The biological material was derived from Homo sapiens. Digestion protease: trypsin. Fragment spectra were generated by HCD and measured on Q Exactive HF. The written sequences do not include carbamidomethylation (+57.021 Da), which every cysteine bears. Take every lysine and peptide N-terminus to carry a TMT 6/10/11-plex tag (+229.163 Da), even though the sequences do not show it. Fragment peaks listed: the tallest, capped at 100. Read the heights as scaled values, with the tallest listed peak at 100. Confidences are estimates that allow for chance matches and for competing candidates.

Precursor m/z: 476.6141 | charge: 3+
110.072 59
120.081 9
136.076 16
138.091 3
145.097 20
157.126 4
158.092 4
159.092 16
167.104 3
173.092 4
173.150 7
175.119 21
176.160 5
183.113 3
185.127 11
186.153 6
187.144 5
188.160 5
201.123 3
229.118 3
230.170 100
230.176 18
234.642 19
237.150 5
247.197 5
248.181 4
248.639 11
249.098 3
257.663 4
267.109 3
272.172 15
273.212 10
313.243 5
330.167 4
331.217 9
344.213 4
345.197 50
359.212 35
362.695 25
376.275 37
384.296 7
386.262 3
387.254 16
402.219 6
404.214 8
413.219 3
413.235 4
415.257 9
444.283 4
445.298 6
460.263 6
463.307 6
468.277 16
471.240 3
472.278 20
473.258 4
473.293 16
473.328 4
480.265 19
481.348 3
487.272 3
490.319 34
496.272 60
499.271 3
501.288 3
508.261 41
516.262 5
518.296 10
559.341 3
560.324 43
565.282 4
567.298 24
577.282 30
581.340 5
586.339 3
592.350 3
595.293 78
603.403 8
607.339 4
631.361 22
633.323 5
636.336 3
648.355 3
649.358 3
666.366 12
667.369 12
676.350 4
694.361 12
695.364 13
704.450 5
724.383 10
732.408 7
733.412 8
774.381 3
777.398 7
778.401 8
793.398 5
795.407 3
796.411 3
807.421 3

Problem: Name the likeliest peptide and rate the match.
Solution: EHLDTLNK (almost certain)

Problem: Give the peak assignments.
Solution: {"376.275": "y1+", "490.319": "y2+", "603.403": "y3+", "704.450": "y4+", "359.212": "b1+", "496.272": "b2+", "248.639": "b2++", "724.383": "b4+", "362.695": "b4++", "413.219": "b5++", "473.293": "y2-NH3+", "237.150": "y2-NH3++", "344.213": "y4-NH3++", "807.421": "b5-H2O+", "404.214": "b5-H2O++", "331.217": "a1+", "468.277": "a2+", "330.167": "internal LDT", "110.072": "H immonium", "230.170": "whole tag"}

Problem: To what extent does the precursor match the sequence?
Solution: The m/z should be 476.6135 in theory, so the error is +1.3 ppm.

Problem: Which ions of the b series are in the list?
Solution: b1, b2, b4 and b5.

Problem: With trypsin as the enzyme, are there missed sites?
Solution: The peptide contains none.